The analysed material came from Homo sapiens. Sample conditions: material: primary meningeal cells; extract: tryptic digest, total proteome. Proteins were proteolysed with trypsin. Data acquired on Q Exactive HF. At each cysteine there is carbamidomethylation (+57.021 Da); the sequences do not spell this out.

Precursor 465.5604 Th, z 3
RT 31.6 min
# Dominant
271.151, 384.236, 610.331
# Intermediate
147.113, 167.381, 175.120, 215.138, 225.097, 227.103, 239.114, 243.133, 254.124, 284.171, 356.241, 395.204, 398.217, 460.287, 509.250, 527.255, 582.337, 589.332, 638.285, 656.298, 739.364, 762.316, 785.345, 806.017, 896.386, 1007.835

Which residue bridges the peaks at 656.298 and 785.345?
A difference of 129.047 is observed; it matches glutamate (E), residue mass 129.043.

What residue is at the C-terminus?
Lysine, symbol K.

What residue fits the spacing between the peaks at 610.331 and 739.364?
The difference is 129.033, which corresponds to glutamate (E), residue mass 129.043.

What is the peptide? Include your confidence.
1. NRLPEEEENHK (prob. 99%)

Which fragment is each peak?
147.113 = y1 | 284.171 = y2 | 398.217 = y3 | 527.255 = y4 | 656.298 = y5 | 785.345 = y6 | 271.151 = b2 | 384.236 = b3 | 610.331 = b5 | 739.364 = b6 | 509.250 = y4-H2O | 638.285 = y5-H2O | 896.386 = y7-H2O | 254.124 = b2-NH3 | 356.241 = a3 | 582.337 = a5 | 227.103 = int PE

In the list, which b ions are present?
b2, b3, b5 and b6.

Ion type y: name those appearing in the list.
y1, y2, y3, y4, y5 and y6.

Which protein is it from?
Microtubule cross-linking factor 1 (MTCL1, Q9Y4B5), residues 1367 to 1377.

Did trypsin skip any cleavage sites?
1: after R2.